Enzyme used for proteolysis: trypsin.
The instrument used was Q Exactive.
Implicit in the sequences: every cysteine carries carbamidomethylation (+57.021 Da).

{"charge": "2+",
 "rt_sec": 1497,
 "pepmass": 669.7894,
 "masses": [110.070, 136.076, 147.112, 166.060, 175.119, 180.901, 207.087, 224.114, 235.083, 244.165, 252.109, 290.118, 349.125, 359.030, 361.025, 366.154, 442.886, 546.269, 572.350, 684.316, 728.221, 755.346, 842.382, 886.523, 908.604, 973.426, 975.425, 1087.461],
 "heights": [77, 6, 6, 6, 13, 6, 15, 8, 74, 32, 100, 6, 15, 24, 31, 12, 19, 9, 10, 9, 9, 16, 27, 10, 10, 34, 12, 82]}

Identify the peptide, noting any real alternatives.
NHNMSAMYSQR (0.99)

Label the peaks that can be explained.
* 175.119 = y(1)
* 684.316 = y(5)
* 755.346 = y(6)
* 842.382 = y(7)
* 973.426 = y(8)
* 1087.461 = y(9)
* 252.109 = b(2)
* 366.154 = b(3)
* 235.083 = b(2)-NH3
* 349.125 = b(3)-NH3
* 224.114 = a(2)
* 290.118 = internal MSA
* 110.070 = Imm-H
* 136.076 = Imm-Y

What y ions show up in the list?
y1, y5, y6, y7, y8 and y9.

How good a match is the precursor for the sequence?
+2.8 ppm, based on a calculated m/z of 669.7875.

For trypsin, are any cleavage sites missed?
No missed cleavages.